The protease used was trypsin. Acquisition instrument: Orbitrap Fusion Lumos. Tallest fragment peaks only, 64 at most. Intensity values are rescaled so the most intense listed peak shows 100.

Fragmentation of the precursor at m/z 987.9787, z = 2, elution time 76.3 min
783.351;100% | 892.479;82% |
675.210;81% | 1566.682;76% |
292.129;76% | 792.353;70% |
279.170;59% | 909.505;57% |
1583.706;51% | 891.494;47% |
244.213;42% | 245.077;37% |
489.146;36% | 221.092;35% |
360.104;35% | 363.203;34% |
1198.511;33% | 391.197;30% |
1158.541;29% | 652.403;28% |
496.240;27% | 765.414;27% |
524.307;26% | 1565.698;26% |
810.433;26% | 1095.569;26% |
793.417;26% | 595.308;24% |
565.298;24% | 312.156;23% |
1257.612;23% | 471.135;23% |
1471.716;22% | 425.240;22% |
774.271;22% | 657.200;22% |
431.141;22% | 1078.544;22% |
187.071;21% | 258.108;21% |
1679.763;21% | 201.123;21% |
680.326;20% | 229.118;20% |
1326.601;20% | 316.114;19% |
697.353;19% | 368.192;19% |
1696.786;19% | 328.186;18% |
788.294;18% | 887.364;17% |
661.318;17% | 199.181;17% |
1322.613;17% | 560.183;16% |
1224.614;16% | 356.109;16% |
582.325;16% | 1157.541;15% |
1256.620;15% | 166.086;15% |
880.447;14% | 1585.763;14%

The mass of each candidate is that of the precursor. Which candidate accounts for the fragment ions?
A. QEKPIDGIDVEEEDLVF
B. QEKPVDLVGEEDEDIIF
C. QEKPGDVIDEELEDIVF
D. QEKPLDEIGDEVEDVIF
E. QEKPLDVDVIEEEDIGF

B (QEKPVDLVGEEDEDIIF). For the b and y ions, the match counts are 4 for A, 12 for B, 2 for C, 4 for D and 3 for E.

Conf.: high, 99%
Fragment assignments:
783.351 b14-H2O^2
892.479 b8-NH3
1566.682 b14-NH3
792.353 b14^2
279.170 y2
909.505 b8
1583.706 b14
891.494 b8-H2O
245.077 ED internal
489.146 EDED internal
360.104 DED internal
524.307 PVDLV internal
1565.698 b14-H2O
810.433 b7
1095.569 b10
793.417 b7-NH3
565.298 b5-NH3
312.156 PVD internal
425.240 PVDL internal
431.141 GEED internal
1078.544 b10-NH3
187.071 GE internal
258.108 b2
1679.763 b15-NH3
201.123 DL-CO internal
680.326 b6-NH3
229.118 DL internal
316.114 GEE internal
697.353 b6
368.192 b3-H2O
1696.786 b15
328.186 VDL internal
661.318 b12-H2O^2
1322.613 b12-NH3
1224.614 b11
582.325 b5
166.086 y1